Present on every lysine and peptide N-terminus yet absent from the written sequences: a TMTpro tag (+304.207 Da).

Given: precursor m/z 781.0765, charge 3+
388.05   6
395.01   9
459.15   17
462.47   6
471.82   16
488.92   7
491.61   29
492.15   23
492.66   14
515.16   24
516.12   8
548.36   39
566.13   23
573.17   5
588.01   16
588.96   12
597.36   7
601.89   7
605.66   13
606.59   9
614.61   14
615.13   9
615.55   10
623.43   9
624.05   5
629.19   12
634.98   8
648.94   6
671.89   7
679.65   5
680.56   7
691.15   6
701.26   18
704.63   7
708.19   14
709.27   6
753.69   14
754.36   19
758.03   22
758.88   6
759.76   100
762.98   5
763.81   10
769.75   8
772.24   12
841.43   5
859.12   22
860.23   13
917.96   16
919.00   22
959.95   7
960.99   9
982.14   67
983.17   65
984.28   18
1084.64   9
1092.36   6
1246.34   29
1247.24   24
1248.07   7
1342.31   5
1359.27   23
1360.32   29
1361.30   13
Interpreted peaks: 982.14 is y8 | 548.36 is y9^2 | 1246.34 is b9 | 491.61 is y8^2 | 1247.24 is b9 isotope | 515.16 is b2 | 1359.27 is b10 | 758.03 is b4 | 859.12 is b5 | 701.26 is y5 | 459.15 is y3 | 588.01 is y4 | 614.61 is b9-H2O^2 | 605.66 is y10^2 | 860.23 is b5 isotope | 629.19 is b3 | 772.24 is y6 | 623.43 is b9^2 | 516.12 is b2 isotope | 691.15 is y12^2 | 758.88 is b4 isotope
Candidates, best first:
#1 PINETTNGDIPLAIEHM(ox)R: confident, 99%
PTMs: oxidation on M17 | Elemental formula: C94[13C]7H166N26[15N]2O33S | Share of listed intensity explained: 41% | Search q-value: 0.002 | Precursor neutral mass: 2340.208 Da

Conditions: This sample is of Bacillus phage SPO1 origin. The sample: material: phage-infected cell lysate; extract: soluble protein after heat treatment (PISA); multiplexed conditions: buffer control, 3′3′-cGAMP 200 µM, 3′3′-cGG 200 µM; heat gradient 48–58 °C. Proteolytic enzyme: trypsin. Acquisition: CID on Orbitrap Eclipse. Fragment m/z values are accurate only to about 0.5.